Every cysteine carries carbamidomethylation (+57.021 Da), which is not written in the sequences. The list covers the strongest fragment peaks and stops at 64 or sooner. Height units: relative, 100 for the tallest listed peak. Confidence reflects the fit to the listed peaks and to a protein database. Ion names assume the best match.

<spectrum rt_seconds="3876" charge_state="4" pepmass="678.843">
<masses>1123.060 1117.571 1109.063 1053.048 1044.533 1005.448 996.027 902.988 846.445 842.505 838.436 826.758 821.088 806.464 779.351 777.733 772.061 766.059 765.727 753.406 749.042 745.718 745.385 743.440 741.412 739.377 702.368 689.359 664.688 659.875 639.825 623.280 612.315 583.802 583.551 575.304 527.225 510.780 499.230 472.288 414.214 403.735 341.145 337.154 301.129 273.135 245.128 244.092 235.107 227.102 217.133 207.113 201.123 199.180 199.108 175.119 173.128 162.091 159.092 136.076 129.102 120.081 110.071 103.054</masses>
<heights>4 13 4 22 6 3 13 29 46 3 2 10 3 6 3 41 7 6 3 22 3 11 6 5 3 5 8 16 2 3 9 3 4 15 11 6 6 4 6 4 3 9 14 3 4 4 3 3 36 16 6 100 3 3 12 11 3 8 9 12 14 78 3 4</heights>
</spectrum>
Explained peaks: imm(F) (120.081) | imm(W) (159.092) | y(1) (175.119) | internal PE-CO (199.108) | a(2) (207.113) | internal FP-CO (217.133) | internal PE (227.102) | b(2) (235.107) | internal EN (244.092) | internal FP (245.128) | internal NW-CO (273.135) | internal NW (301.129) | internal PEN (341.145) | y(6)²⁺ (403.735) | internal NWL (414.214) | y(8)²⁺ (510.780) | internal PENW (527.225) | y(9)²⁺ (575.304) | y(18)⁴⁺ (583.551) | y(18)⁴⁺ iso1 (583.802) | y(10)²⁺ (639.825) | y(11)²⁺ (689.359) | y(16)³⁺ (702.368) | y(17)³⁺ (745.385) | y(17)³⁺ iso1 (745.718) | y(12)²⁺ (753.406) | y(18)³⁺ (777.733) | y(6) (806.464) | y(19)³⁺ (826.758) | y(13)²⁺ (846.445) | y(14)²⁺ (902.988) | y(15)²⁺ (996.027) | y(16)-NH3²⁺ (1044.533) | y(16)²⁺ (1053.048) | y(17)-NH3²⁺ (1109.063) | y(17)²⁺ (1117.571)
Suggested sequence: SFFPENWLWKVEEVDRFSQLR [very strong]
Formula: C128H182N32O34 | Theoretical neutral mass: 2711.3496 Da | Intensity explained: 83% | Cleavages seen: 14 of 20 | Observed mass: 2711.343 Da

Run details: Protease used: trypsin. Acquisition was done on Q Exactive HF-X.